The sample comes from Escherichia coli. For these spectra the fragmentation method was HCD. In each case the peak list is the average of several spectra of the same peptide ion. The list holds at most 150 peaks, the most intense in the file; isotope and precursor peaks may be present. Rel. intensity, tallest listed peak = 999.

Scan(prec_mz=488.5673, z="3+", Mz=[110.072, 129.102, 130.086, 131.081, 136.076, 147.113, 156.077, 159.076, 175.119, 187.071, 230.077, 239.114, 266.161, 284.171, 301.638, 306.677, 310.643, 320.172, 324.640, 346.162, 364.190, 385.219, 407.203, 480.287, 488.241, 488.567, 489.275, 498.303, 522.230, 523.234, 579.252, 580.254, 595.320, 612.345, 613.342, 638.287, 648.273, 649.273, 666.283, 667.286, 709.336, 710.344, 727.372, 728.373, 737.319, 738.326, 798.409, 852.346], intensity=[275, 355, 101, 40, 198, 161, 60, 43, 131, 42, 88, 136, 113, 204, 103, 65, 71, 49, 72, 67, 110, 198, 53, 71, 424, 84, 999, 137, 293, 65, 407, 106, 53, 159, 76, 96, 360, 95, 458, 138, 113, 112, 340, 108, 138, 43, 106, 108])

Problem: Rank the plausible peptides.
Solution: {"RYSDGSAN[Deamidated]NLTHK": "high"}

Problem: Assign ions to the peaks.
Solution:
110.07  Imm-H
129.10  y1-H2O
130.09  y1-NH3
131.08  internal SA-CO
136.08  Imm-Y
147.11  y1
159.08  internal SA
187.07  internal AN[Deamidated]
230.08  internal N[Deamidated]N
239.11  internal TH
266.16  y2-H2O
284.17  y2
306.68  y5 2+
320.17  b2
324.64  b6-H2O 2+
364.19  y6 2+
385.22  y3
407.20  b3
480.29  y4-H2O
488.57  precursor 3+
498.30  y4
522.23  b4
523.23  b4 M+1
579.25  b5
580.25  b5 M+1
595.32  y5-NH3
612.35  y5
613.34  y5 M+1
638.29  a6
648.27  b6-H2O
649.27  b6-H2O M+1
666.28  b6
667.29  b6 M+1
709.34  a7
727.37  y6
728.37  y6 M+1
737.32  b7
738.33  b7 M+1
798.41  y7
852.35  b8

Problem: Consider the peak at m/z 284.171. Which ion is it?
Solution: Identity of m/z 284.171: y2 - the last 2 residues (HK), charge 1+.

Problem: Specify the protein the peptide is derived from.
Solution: Ribonucleoside-diphosphate reductase 1 subunit alpha (nrdA, P00452), residues 530 to 542.